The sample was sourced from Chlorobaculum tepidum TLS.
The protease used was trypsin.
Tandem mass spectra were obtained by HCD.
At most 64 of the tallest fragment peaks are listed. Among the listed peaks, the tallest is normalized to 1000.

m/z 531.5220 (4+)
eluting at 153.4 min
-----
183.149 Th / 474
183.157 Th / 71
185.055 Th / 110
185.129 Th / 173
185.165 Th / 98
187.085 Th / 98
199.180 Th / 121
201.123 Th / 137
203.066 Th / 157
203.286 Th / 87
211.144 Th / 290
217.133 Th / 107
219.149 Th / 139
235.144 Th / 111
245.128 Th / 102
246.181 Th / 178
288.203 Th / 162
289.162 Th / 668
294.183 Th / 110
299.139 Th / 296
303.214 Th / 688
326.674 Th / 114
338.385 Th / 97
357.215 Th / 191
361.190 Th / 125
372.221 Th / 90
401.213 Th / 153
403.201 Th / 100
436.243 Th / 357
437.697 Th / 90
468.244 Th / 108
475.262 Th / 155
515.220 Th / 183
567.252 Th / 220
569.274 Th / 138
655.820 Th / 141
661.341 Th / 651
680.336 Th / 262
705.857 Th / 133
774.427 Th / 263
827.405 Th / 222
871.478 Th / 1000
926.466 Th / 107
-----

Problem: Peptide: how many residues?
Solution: The peptide has 18 residues.

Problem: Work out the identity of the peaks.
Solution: 303.214: y2 +KR, 475.262: y4 +GD, 661.341: y5 +W, 774.427: y6 +I, 871.478: y7 +P, 436.243: y7++, 203.066: b2 +DS, 567.252: b6, 680.336: b7 +I, 827.405: b8 +F, 926.466: b9 +V, 401.213: y3-NH3, 185.055: b2-H2O, 183.149: int(PI-CO), 211.144: int(PI), 569.274: int(PIWGD)

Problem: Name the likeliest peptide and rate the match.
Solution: {"DSAVHGIFVYYPIWGDKR": 0.99}